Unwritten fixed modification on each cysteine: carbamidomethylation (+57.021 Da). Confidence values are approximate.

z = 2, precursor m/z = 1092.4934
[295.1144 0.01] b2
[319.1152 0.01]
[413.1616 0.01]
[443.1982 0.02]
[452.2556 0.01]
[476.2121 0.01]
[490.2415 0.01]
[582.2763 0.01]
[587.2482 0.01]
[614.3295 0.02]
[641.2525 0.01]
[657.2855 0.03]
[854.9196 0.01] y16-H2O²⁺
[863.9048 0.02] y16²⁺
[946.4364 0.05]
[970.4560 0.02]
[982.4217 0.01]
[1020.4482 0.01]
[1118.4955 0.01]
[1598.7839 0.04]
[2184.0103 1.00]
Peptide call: MYYQAPSEFGFGKN[Deamidated]GEMVK
Confidence: doubtful
Other contenders: none

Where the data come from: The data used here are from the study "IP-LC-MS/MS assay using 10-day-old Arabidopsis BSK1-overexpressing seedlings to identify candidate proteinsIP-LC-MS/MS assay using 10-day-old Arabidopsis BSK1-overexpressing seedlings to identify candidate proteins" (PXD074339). Organism: Arabidopsis thaliana. Sample conditions: material: seedlings; time: 10 days; extract: anti-GFP immunoprecipitation. Proteolytic enzyme: trypsin. How were the spectra acquired? On timsTOF Pro, using CID.